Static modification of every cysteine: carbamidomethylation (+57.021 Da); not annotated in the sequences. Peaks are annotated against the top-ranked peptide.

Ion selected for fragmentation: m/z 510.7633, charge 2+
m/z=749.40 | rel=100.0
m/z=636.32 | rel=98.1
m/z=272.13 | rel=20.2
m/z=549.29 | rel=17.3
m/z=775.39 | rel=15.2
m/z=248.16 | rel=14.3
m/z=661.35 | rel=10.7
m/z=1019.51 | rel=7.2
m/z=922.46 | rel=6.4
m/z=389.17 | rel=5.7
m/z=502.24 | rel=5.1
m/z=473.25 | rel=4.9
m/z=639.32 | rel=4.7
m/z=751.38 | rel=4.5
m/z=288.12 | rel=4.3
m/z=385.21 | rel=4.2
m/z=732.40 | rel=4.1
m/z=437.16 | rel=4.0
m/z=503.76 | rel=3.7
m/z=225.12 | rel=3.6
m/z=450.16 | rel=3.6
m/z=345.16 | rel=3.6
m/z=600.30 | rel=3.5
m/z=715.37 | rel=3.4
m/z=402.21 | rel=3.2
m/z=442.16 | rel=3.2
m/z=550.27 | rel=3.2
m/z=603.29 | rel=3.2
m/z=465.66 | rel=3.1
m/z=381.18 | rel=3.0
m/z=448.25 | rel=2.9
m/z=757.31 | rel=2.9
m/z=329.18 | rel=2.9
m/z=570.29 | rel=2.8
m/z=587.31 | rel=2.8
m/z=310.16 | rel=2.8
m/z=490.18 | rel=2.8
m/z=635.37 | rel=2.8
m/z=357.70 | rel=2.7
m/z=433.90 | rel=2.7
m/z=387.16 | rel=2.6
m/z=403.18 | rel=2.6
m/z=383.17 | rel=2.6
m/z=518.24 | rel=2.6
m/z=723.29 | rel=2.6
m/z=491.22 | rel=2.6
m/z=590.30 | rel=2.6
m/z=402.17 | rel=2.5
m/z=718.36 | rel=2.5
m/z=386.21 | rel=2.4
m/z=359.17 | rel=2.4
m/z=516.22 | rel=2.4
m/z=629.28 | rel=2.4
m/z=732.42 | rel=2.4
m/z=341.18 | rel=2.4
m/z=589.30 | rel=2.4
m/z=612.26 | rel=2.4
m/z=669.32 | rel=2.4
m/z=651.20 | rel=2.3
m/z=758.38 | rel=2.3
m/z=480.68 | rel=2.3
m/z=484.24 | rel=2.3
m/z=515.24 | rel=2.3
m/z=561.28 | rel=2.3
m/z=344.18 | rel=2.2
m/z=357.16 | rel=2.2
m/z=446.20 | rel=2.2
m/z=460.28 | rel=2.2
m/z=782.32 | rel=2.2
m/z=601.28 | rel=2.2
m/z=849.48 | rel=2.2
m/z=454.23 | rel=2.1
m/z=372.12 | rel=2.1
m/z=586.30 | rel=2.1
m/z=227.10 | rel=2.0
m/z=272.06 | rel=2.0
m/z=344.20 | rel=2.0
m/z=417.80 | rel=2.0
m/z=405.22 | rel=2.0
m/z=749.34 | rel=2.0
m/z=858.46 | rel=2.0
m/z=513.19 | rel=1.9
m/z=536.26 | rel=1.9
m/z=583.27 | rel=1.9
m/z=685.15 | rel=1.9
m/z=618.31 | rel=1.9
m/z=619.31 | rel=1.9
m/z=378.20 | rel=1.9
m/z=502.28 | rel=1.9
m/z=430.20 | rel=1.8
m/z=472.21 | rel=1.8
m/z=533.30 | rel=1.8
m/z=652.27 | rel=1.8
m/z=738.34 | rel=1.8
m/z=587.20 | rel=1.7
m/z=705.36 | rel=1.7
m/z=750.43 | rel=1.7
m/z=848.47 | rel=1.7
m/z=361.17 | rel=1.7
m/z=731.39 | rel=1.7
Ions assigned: 248.16 y2 +TK, 549.29 y5 +TAE, 636.32 y6 +S, 749.40 y7 +I, 848.47 y8 +V, 272.13 b3 +DGV, 385.21 b4 +I, 618.31 y6-H2O, 731.39 y7-H2O, 454.23 b5-H2O, 502.24 prec-NH3++, 389.17 internal-STAE, 403.18 internal-TAET
Peptide: DGVISTAETK
Certainty: firm, 99%
Mods: none
Elemental formula: C42H73N11O18
Calculated mass: 1019.5135 Da
Precursor error: -1.4 ppm
Share of listed intensity explained: 52%
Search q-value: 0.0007
Protein match: TonB-dependent receptor (CCNA_03249, A0A0H3CBW4)
Organism: Caulobacter vibrioides
Neutral mass: 1019.512 Da
Stretches of unproven order: D1-G2, T6-E8, T9-K10

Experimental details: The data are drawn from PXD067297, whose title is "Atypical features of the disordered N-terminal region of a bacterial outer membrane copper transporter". Source organism: Caulobacter vibrioides NA1000. Experimental condition: strain: NA1000; medium: PYE. Proteolysis was carried out with trypsin. Instrument | timsTOF Pro.